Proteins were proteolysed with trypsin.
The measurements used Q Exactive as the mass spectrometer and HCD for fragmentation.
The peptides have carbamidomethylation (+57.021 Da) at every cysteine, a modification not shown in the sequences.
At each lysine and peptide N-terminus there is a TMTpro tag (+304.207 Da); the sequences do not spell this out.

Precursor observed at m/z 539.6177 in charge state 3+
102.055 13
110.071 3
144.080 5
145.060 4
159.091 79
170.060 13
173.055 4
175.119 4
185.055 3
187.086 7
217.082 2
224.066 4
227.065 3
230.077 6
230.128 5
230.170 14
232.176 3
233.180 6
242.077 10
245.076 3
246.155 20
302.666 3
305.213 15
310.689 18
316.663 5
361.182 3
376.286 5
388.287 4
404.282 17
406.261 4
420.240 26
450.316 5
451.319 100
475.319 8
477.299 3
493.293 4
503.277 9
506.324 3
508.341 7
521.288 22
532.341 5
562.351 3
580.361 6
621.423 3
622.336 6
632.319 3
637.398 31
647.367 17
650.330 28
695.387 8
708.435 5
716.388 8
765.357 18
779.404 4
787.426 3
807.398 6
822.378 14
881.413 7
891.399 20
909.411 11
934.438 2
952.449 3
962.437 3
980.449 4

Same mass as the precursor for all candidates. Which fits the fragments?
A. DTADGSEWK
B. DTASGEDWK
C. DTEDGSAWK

Chosen: C (DTEDGSAWK). Totals of matched b and y ions: 5 for A, 5 for B and 10 for C.

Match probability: 99%
What each peak is: y(1) (451.32) | immonium W (159.09) | y(2) (637.40) | b(3) (650.33) | b(1) (420.24) | b(2) (521.29) | b(6)-H2O (891.40) | b(4) (765.36) | y(2)-NH3 2+ (310.69) | cleaved tag (305.21) | b(5) (822.38) | immonium E (102.06) | b(6) (909.41) | b(2)-H2O (503.28) | a(6) (881.41) | a(3) (622.34) | y(3) (708.44) | internal-DG (173.06) | b(7) (980.45) | a(2) (493.29) | internal-GS (145.06) | internal-ED-H2O (227.07) | a(7) (952.45) | b(3)-H2O (632.32) | internal-ED (245.08) | b(7)-H2O (962.44) | internal-ED-CO (217.08)